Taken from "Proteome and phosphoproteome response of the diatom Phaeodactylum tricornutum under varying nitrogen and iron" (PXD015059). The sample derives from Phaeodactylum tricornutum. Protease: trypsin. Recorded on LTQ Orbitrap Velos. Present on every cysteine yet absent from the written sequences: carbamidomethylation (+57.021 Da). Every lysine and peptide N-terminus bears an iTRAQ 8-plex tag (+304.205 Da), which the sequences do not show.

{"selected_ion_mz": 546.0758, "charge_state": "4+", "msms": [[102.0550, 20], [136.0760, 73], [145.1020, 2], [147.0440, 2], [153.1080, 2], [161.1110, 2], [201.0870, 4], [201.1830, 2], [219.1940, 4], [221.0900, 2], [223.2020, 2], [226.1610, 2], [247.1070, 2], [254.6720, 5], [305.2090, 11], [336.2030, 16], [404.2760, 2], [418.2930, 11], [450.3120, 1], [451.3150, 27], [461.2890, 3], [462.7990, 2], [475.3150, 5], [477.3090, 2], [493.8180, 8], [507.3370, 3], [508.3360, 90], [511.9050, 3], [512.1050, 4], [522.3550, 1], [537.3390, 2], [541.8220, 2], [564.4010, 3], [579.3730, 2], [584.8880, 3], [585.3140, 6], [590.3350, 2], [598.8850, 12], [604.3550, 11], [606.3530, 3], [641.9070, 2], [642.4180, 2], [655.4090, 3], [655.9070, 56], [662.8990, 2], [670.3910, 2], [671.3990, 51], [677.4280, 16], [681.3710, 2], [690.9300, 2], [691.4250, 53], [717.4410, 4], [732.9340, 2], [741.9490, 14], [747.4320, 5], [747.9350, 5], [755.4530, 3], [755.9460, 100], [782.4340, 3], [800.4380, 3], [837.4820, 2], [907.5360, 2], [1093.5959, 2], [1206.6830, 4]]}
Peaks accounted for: 451.32 y1+ +K, 226.16 y1++, 508.34 y2+ +G, 254.67 y2++, 671.40 y3+ +Y, 336.20 y3++, 800.44 y4+ +E, 732.93 y10++, 418.29 b1+ +L, 475.32 b2+ +G, 604.36 b3+ +E, 717.44 b4+ +L, 493.82 b6++ +LR, 598.89 b8++ +PL, 655.91 b9++ +N, 691.43 b10++ +A, 755.95 b11++ +E, 837.48 b12++ +Y, 782.43 y4-H2O+, 747.43 b11-NH3++, 541.82 precursor-NH3++++, 201.09 int. AE, 221.09 int. YG, 102.06 E immonium, 136.08 Y immonium, 305.21 tag ion, 747.94 b11-NH3++ isotope
First choice: LGELLRPLNAEYGK
How sure: firm, 99%
Not ruled out: none close
Mods: only the fixed ones
Molecular formula: C85[13C]14H165N25[15N]2O27
Cleavages seen: 11 of 13
From protein: Photosystem II reaction center protein H (psbH, A0T0A9)
Protein positions: 7-20
Organism: Phaeodactylum tricornutum
Order taken from the database: L5-R6, P7-L8